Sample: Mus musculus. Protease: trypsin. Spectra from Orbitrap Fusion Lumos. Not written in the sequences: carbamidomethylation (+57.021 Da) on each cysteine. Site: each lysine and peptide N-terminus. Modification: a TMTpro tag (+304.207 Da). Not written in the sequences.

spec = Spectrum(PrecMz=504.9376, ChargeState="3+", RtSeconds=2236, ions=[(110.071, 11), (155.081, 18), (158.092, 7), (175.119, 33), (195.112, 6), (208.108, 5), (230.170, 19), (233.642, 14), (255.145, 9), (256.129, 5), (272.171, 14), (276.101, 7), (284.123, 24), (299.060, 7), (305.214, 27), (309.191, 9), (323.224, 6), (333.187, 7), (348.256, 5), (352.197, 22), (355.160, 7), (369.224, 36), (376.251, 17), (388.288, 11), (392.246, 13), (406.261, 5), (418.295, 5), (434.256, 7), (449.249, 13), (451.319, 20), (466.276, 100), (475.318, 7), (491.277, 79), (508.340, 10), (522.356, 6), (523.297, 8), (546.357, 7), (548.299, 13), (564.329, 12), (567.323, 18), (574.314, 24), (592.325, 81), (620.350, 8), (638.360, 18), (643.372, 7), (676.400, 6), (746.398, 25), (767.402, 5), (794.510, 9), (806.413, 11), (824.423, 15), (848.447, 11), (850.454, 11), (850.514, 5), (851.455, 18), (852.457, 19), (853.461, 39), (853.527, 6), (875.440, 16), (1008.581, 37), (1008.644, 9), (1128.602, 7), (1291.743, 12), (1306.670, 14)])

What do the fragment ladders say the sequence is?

Neutral precursor mass: 1511.791 Da, from m/z 504.9376 at charge 3+.

Stepping through the y ions from the C-terminus, beginning from water plus a proton (19.018):
y1 175.119: +156.101 = R
y2 272.171: +97.052 = P
y3 369.224: +97.053 = P
y4 466.276: +97.052 = P
y5 567.323: +101.047 = T
y6 638.360: +71.037 = A
y7 767.402: +129.042 = E
y8 824.423: +57.021 = G
From the final y ion to the whole peptide (MH+): 688.38 = a stretch of undetermined residues

The b series is read from the N-terminus and starts from a proton (1.007):
b1 376.251: +375.244 = A with the terminal +304.21
b2 491.277: +115.026 = D
b3 592.325: +101.048 = T
b5 746.398: +154.073 = maybe G + P; order not shown
b6 875.440: +129.042 = E

b 592.325 plus y 824.423 differs from the neutral mass plus two protons by 97.06 = P

For the matched peptide, ADTPGEATPPPR, the calculated mass is 1511.790 Da.

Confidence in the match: very high
Annotated peaks:
ion	m/z
int. PG	155.081
y1-NH3	158.092
y1	175.119
int. PP	195.112
y4 2+	233.642
y2-NH3	255.145
int. TPG	256.129
y2	272.171
int. PGE	284.123
cleaved tag	305.214
a1	348.256
y3-NH3	352.197
int. PGEA	355.160
y3	369.224
b1	376.251
y4-NH3	449.249
y4	466.276
b2	491.277
a3	564.329
y5	567.323
b3-H2O	574.314
b3	592.325
y6-H2O	620.350
y6	638.360
b5	746.398
y7	767.402
y8-H2O	806.413
y8	824.423
b6	875.440